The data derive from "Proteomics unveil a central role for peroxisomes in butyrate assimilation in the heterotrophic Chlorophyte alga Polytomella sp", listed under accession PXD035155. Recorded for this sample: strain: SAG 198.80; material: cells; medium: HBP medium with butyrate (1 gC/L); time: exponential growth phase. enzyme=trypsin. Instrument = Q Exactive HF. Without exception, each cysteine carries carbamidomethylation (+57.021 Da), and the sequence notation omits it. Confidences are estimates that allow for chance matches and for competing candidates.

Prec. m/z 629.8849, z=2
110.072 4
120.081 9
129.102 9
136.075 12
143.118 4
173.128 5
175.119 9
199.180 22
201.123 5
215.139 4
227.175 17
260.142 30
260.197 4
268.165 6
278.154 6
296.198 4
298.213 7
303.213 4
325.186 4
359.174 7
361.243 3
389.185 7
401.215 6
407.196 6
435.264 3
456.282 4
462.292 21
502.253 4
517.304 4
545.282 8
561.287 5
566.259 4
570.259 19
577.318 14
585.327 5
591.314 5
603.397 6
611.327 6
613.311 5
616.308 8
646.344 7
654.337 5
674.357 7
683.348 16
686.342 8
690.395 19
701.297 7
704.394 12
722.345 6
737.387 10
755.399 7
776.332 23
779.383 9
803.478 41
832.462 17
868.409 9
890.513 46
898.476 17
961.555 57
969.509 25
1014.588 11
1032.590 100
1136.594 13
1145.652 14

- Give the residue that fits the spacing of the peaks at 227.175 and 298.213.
  Peak-to-peak difference 71.038; matches alanine (A), residue mass 71.037.

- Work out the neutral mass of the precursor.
  1257.755 Da, calculated as (m/z − 1.00728) × 2.

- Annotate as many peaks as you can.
  y2+ +IK at 260.197, y3+ +T at 361.243, y4+ +T at 462.292, y5+ +D at 577.318, y6+ +L at 690.395, y7+ +L at 803.478, y8+ +S at 890.513, y9+ +A at 961.555, y10+ +A at 1032.590, b2+ +LL at 227.175, b3+ +A at 298.213, b5+ +AS at 456.282, y1-H2O+ at 129.102, y10-H2O+ at 1014.588, a2+ at 199.180, internal SL-CO at 173.128, internal SL at 201.123, internal TI at 215.139

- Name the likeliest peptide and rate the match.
  * LLAASLLDTTIK - 99%

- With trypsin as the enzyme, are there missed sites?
  No.

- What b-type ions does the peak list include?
  b2, b3 and b5.

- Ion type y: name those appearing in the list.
  y2, y3, y4, y5, y6, y7, y8, y9 and y10.